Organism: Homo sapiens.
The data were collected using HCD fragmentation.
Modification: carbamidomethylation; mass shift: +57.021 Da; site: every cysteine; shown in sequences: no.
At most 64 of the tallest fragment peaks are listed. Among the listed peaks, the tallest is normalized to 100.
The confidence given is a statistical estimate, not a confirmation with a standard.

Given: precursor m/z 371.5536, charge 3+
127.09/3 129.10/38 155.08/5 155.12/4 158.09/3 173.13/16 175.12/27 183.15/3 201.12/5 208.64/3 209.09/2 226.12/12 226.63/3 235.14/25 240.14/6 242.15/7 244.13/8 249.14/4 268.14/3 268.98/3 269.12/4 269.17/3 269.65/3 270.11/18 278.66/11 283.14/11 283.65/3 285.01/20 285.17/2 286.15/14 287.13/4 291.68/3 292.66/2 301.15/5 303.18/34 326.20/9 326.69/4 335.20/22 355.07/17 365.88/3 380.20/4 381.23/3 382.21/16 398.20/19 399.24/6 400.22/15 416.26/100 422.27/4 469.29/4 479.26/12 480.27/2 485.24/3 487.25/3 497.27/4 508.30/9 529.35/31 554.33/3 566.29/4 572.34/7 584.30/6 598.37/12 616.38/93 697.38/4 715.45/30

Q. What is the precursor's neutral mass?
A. Take the m/z, subtract 1.00728, multiply what remains by 3, and you get 1111.639 Da.

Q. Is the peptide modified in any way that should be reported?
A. None.

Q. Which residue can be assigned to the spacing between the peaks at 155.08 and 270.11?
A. Subtraction gives 115.03, which matches the residue mass of aspartate (D) (115.03).

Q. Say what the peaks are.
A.
| m/z | ion |
|---|---|
| 175.12 | y1 |
| 303.18 | y2 |
| 416.26 | y3 |
| 208.64 | y3++ |
| 529.35 | y4 |
| 616.38 | y5 |
| 715.45 | y6 |
| 422.27 | y7++ |
| 508.30 | y9++ |
| 155.08 | b2 |
| 270.11 | b3 |
| 398.20 | b4 |
| 497.27 | b5 |
| 249.14 | b5++ |
| 584.30 | b6 |
| 292.66 | b6++ |
| 697.38 | b7 |
| 158.09 | y1-NH3 |
| 285.17 | y2-H2O |
| 286.15 | y2-NH3 |
| 399.24 | y3-NH3 |
| 598.37 | y5-H2O |
| 380.20 | b4-H2O |
| 479.26 | b5-H2O |
| 240.14 | b5-H2O++ |
| 566.29 | b6-H2O |
| 283.65 | b6-H2O++ |
| 127.09 | a2 |
| 365.88 | parent-NH3+++ |
| 173.13 | int. SI-CO |
| 201.12 | int. SI |
| 242.15 | int. LQ |
| 244.13 | int. DK |
| 301.15 | int. GDK |
| 400.22 | int. GDKV |

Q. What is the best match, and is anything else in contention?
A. PGDKVSILQR
Probability: 0.99